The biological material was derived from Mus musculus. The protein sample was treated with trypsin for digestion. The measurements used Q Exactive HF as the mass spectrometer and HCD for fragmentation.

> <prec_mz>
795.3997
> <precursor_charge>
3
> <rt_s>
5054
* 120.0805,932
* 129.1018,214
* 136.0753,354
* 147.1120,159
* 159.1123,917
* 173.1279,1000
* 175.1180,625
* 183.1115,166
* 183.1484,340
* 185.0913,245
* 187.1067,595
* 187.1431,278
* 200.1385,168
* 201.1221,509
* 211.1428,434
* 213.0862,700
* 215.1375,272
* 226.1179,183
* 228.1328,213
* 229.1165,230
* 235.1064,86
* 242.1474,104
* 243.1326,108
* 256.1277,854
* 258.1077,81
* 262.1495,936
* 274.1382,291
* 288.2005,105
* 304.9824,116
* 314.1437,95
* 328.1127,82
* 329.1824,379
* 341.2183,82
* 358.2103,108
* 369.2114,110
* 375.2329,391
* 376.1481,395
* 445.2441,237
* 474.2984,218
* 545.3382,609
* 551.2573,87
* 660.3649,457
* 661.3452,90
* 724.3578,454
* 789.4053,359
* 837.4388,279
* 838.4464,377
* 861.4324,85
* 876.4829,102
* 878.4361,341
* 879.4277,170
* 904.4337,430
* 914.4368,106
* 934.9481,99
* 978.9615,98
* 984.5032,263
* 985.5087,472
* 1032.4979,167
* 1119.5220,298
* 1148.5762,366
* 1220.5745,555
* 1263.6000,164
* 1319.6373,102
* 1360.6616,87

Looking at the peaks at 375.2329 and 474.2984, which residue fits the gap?
Delta = 99.0655; match: valine (V) (residue mass 99.0684).

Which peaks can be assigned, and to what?
175.1180 y1 +R, 288.2005 y2 +L, 375.2329 y3 +S, 474.2984 y4 +V, 545.3382 y5 +A, 660.3649 y6 +N[+0.9840], 789.4053 y7 +E, 904.4337 y8 +D, 1032.4979 y9 +Q, 1119.5220 y10 +S, 1220.5745 y11 +T, 1319.6373 y12 +V, 187.1067 b2 +SV, 274.1382 b3 +S, 358.2103 y3-NH3, 551.2573 y10-H2O^2+, 256.1277 b3-H2O, 369.2114 b4-H2O, 159.1123 a2, 173.1279 internal SL-CO, 183.1115 internal SL-H2O, 183.1484 internal LP-CO, 201.1221 internal SL, 211.1428 internal LP, 235.1064 internal FS, 445.2441 internal PIFS, 120.0805 Imm-F

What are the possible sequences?
1. SVSLPIFSSFVTSQDEN[+0.9840]AVSLR | 99%

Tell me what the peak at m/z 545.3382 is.
The peak at m/z 545.3382 comes from y5, that is, the last 5 residues (AVSLR), charge 1+.

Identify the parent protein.
Ribosomal L1 domain-containing protein 1 (Rsl1d1, Q8BVY0), residues 257 to 278.

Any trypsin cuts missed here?
Zero.